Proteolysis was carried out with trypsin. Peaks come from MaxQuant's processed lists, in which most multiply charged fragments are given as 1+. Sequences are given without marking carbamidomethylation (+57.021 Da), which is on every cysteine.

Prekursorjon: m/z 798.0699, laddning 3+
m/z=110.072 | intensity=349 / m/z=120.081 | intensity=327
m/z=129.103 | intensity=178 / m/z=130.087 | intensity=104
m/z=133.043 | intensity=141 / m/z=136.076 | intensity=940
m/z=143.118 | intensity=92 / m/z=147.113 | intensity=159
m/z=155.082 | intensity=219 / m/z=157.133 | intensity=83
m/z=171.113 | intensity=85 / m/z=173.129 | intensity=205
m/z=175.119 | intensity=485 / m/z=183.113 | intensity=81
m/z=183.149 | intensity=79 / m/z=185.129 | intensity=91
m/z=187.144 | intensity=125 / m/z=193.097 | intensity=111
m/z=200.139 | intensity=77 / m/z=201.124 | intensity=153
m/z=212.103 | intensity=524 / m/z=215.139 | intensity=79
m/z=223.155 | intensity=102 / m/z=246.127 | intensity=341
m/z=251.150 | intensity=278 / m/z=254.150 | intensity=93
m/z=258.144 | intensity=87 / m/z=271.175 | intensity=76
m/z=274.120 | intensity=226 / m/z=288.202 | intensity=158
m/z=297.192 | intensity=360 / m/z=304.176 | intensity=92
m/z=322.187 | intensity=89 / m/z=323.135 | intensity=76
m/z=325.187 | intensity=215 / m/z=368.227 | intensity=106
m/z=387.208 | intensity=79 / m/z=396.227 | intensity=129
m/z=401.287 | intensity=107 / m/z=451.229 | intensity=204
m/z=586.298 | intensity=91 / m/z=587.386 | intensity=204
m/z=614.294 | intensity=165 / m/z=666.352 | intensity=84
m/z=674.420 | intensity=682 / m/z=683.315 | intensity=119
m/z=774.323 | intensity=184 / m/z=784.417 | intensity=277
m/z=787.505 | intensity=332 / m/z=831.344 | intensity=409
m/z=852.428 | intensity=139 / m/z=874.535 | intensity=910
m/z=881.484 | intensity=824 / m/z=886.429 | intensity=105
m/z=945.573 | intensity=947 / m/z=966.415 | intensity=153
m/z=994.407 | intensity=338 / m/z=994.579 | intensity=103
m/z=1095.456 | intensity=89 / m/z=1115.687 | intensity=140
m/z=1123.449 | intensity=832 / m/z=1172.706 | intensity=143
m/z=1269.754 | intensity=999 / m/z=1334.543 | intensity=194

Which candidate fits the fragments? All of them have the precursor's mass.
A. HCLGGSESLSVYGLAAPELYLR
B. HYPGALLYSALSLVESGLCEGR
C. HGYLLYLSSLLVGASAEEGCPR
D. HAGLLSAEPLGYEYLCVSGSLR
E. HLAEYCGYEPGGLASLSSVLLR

E fits best. Matches (b and y ions) = 2 for A, 1 for B, 1 for C, 2 for D and 20 for E.

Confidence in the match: 99%
Annotation:
  1269.754 y13
  945.573 y9
  136.076 imm Y
  874.535 y8
  1123.449 b9
  674.420 y6
  212.103 PGG internal
  175.119 y1
  831.344 b7
  110.072 imm H
  994.407 b8
  787.505 y7
  251.150 b2
  155.082 PG internal
  325.187 PGGL internal
  173.129 SL-28 internal
  587.386 y5
  451.229 b4
  1334.543 b12
  774.323 b6
  614.294 b5
  288.202 y2
  966.415 a8
  201.124 SL internal
  1172.706 y12
  133.043 imm C(cam)
  1115.687 y11
  396.227 PGGLA internal
  401.287 y3
  223.155 a2
  143.118 GL-28 internal
  304.176 b3-18
  586.298 a5
  185.129 LA internal
  322.187 b3
  1095.456 a9
  171.113 GL internal
  157.133 LA-28 internal
  183.113 SL-18 internal
  271.175 y2-17